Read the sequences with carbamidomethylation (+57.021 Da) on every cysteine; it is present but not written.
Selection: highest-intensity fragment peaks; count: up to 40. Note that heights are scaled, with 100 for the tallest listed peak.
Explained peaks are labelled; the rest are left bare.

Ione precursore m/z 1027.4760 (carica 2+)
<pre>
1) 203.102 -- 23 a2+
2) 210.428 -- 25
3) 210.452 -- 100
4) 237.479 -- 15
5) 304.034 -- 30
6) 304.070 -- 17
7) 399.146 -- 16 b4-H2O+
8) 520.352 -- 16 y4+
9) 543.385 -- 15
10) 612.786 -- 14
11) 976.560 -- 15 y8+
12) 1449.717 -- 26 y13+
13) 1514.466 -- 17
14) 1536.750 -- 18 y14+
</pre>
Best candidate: TEGETSGEDGDIEDVLFLK
Confidence: 60%
Measured neutral mass: 2052.937 Da

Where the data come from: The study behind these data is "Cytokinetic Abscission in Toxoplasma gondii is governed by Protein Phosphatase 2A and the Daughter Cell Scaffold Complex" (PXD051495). The analysed material came from Toxoplasma gondii. Proteolysis: trypsin. The mass spectrometer used for acquisition was Q Exactive HF.